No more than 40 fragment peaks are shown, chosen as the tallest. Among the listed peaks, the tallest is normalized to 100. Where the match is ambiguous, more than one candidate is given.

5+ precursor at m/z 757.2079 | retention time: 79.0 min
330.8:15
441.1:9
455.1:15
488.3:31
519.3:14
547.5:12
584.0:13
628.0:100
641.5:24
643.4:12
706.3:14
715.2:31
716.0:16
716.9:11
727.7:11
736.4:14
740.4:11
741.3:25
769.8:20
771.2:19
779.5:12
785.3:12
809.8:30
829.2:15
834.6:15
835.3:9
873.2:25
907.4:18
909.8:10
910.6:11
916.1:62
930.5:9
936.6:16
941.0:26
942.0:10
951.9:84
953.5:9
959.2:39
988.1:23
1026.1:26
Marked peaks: 330.8 = y3++, 488.3 = y6++, 951.9 = y14++, 916.1 = y19+++, 959.2 = y20+++, 643.4 = b3+, 519.3 = b7++, 584.0 = b8++, 641.5 = b9++, 941.0 = b12++, 785.3 = b16+++
Ranked matches:
- (+229.16)-WINAGHEEDELK(+229.16)PFVEPELDISDQK(+229.16)R (90%)
Modifications: a TMT 6/10/11-plex tag on the N-terminus, a TMT 6/10/11-plex tag on K12 and a TMT 6/10/11-plex tag on K25 | Elemental formula: C161[13C]12H268N39[15N]3O52 | Precursor mass error: +2.6 ppm | Explained intensity: 38% | Observed mass: 3781.003 Da | Order not fixed by the main ion series: W1-N3, A4-H6, E10-K12, P13-E16, P17-D20, I21-D23, Q24-R26

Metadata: Species in the dataset: Homo sapiens and Mus musculus. Sorted reticulocytes lysed in urea, reduced/alkylated, chloroform-methanol precipitated, Trypsin/LysC digested, TMT labeled, pooled, basic pH reversed-phase fractionated (12 fractions), nanoLC on Accucore C18, Orbitrap Lumos/Ascend with FAIMS in SPS-MS3 mode. Experimental condition: material: sorted blood reticulocytes; method: TMT multiplexed, SPS-MS3 with FAIMS; fraction: BPRP fraction 02. Digestion: trypsin. Fragmentation by CID. Fragments were measured at unit resolution, so match them within 0.5 m/z.